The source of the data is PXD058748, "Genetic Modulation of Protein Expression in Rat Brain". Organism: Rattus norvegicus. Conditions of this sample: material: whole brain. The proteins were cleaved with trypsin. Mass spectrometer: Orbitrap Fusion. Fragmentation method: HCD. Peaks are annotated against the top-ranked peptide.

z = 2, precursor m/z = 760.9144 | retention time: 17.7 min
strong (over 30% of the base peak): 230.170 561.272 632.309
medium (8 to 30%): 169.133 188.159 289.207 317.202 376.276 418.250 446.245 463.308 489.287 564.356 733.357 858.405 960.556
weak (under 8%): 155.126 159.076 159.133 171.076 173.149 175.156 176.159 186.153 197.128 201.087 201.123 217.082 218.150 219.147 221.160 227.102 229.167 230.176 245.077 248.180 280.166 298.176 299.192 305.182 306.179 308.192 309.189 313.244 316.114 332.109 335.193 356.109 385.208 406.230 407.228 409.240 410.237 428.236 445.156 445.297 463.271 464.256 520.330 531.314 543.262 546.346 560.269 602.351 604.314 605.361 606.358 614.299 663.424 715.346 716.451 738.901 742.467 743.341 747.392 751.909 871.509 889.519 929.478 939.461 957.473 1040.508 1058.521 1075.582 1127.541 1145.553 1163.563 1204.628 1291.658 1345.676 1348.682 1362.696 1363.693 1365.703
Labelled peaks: 376.28 is y(1) +K(tmt), 463.31 is y(2) +S, 564.36 is y(3) +T, 663.42 is y(4) +V, 889.52 is y(6) +EP, 960.56 is y(7) +A, 1075.58 is y(8) +D, 1204.63 is y(9) +E, 317.20 is b(1) +(tmt)-S, 446.25 is b(2) +E, 561.27 is b(3) +D, 632.31 is b(4) +A, 858.41 is b(6) +EP, 957.47 is b(7) +V, 1058.52 is b(8) +T, 1145.55 is b(9) +S, 445.30 is y(2)-H2O, 546.35 is y(3)-H2O, 742.47 is y(5)-H2O, 871.51 is y(6)-H2O, 428.24 is b(2)-H2O, 543.26 is b(3)-H2O, 614.30 is b(4)-H2O, 743.34 is b(5)-H2O, 939.46 is b(7)-H2O, 1040.51 is b(8)-H2O, 1127.54 is b(9)-H2O, 289.21 is a(1), 418.25 is a(2), 604.31 is a(4), 929.48 is a(7), 751.91 is prec-H2O++, 169.13 is int(PV-CO), 197.13 is int(PV), 201.09 is int(AE), 201.12 is int(VT), 217.08 is int(ED-CO), 227.10 is int(EP), 245.08 is int(ED), 280.17 is int(PVT-H2O), 298.18 is int(PVT), 316.11 is int(EDA), 385.21 is int(PVTS), 445.16 is int(EDAE), 230.17 is tag ion
Top hit: (tmt)-SEDAEPVTSK(tmt)
Confidence in the match: almost certain, 99%
Elemental formula: C59[13C]8H111N13[15N]2O24 | Error: +0.5 ppm | Matched intensity: 75% | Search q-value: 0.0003 | Species: Rattus norvegicus | Order not fixed by the main ion series: E5-P6